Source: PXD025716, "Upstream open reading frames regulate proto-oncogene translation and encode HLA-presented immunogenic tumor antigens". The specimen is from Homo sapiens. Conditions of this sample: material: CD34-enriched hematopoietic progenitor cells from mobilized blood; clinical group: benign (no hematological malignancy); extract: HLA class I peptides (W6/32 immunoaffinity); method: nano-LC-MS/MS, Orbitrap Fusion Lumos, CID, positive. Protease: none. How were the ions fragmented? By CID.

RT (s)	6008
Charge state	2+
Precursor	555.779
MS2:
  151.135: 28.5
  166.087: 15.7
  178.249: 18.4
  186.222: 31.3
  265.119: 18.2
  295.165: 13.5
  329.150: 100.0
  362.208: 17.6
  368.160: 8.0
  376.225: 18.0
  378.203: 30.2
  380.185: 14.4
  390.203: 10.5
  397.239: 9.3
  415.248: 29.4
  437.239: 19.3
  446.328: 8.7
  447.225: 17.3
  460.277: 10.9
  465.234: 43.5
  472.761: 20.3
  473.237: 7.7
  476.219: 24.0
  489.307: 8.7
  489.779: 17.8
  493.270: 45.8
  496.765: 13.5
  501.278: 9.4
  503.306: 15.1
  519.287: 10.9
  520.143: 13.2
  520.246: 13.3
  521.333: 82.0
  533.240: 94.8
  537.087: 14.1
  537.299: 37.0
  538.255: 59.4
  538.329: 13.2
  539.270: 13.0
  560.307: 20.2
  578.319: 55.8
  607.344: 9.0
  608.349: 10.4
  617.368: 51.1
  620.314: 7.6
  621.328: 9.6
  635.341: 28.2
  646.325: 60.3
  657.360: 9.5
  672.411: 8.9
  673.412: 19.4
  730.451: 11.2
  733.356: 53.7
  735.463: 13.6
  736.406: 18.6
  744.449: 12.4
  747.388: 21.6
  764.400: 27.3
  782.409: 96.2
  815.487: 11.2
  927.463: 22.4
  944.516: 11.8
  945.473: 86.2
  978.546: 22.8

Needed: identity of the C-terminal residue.
F, that is, phenylalanine.

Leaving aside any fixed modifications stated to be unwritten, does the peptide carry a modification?
No reportable modification.

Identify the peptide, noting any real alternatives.
TYLSLGFYF (prob. 0.99)

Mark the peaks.
  166.087 y1
  329.150 y2
  476.219 y3
  533.240 y4
  646.325 y5
  733.356 y6
  265.119 b2
  378.203 b3
  465.234 b4
  578.319 b5
  635.341 b6
  782.409 b7
  945.473 b8
  447.225 b4-H2O
  560.307 b5-H2O
  764.400 b7-H2O
  927.463 b8-H2O
  437.239 a4
  607.344 a6
  368.160 GFY internal